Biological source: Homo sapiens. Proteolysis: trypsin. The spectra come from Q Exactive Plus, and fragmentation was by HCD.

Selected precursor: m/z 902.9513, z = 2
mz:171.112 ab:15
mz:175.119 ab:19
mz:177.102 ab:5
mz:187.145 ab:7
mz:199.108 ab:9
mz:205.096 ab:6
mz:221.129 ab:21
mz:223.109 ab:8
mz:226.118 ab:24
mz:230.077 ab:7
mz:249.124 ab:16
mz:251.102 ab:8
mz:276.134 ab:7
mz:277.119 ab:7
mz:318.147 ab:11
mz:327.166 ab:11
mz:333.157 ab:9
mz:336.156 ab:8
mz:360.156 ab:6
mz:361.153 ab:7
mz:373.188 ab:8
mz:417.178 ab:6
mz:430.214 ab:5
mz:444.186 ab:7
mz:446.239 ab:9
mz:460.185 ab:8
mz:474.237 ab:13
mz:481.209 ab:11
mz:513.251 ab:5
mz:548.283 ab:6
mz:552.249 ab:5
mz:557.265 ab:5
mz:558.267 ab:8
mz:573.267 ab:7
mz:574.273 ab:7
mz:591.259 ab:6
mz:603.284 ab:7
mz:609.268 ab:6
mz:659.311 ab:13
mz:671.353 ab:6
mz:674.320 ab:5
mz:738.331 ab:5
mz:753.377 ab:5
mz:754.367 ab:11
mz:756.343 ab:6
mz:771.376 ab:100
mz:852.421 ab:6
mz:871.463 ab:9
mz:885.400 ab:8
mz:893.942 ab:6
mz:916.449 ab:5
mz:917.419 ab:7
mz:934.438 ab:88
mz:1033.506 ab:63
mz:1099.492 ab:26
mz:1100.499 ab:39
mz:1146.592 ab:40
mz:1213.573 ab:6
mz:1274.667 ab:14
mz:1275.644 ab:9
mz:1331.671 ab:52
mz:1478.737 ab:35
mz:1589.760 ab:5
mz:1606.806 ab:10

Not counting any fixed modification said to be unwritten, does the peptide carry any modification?
Nope.

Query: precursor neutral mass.
1803.888 Da [(m/z − 1.00728) × 2].

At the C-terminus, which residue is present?
Residue: arginine (R).

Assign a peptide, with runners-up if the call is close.
TPQFGQLVYPAGGAQDR
Confidence: 99%
Other candidates: none

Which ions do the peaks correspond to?
a2 = 171.112, y1 = 175.119, internal FG-CO = 177.102, b2 = 199.108, internal FG = 205.096, internal PQ = 226.118, internal QF = 276.134, b3 = 327.166, internal QFG = 333.157, internal PQF = 373.188, a4 = 446.239, b4 = 474.237, b5-H2O = 513.251, internal PQFGQ = 558.267, y6 = 603.284, b6 = 659.311, internal PQFGQL = 671.353, y7 = 674.320, y8 = 771.376, y16++ = 852.421, b8 = 871.463, prec-H2O++ = 893.942, y9-NH3 = 917.419, y9 = 934.438, y10 = 1033.506, y11 = 1146.592, y13 = 1331.671, y14 = 1478.737, y15-NH3 = 1589.760, y15 = 1606.806

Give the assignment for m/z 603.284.
You are looking at y6 at m/z 603.284, which corresponds to the last 6 residues (GGAQDR), charge 1+.

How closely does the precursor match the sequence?
Error -1.3 ppm vs. calculated m/z 902.9525.